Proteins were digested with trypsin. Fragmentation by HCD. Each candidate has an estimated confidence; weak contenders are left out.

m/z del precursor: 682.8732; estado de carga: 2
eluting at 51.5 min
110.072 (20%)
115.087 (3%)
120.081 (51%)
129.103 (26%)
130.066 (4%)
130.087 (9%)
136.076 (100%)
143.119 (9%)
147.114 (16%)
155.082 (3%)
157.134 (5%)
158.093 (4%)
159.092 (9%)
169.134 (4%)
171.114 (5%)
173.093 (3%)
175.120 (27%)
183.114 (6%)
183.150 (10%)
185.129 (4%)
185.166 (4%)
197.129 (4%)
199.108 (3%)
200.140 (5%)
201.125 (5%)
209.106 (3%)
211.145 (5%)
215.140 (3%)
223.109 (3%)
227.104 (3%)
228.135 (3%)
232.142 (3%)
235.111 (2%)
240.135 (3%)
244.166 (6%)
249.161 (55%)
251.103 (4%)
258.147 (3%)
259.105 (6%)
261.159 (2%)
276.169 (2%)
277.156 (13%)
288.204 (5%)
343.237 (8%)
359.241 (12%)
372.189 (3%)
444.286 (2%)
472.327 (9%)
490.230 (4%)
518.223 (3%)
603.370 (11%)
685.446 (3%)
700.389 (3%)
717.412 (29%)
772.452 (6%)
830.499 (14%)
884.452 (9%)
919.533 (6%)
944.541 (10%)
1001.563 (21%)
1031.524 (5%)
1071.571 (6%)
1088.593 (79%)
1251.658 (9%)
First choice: LYSGNLNMIALR
Reliability: firm, 99%
Modifications: none | Chemical formula: C60H101N17O17S | Calculated mass: 1363.7282 Da | Precursor error: +2.7 ppm | Share of listed intensity explained: 62% | Backbone bonds with an ion: 11 of 11 | Stretches of unproven order: none
Marked peaks: {"136.076": "immonium Y", "157.134": "int IA-CO", "158.093": "y1-NH3", "175.120": "y1", "185.129": "int IA", "200.140": "int NL-CO", "223.109": "int YS-CO", "228.135": "int NL", "249.161": "a2", "251.103": "int YS", "259.105": "int SGN", "277.156": "b2", "288.204": "y2", "359.241": "y3", "372.189": "int SGNL", "472.327": "y4", "518.223": "b5-NH3", "603.370": "y5", "700.389": "y6-NH3", "717.412": "y6", "830.499": "y7", "944.541": "y8", "1001.563": "y9", "1071.571": "y10-NH3", "1088.593": "y10", "1251.658": "y11"}
Likely also present: KPSAVTANDFVFSGLATPVK, 3+, precursor 683.71. Ions: y1 147.114, y3 343.237, y4 444.286, b9 884.452, y9 919.533, b10 1031.524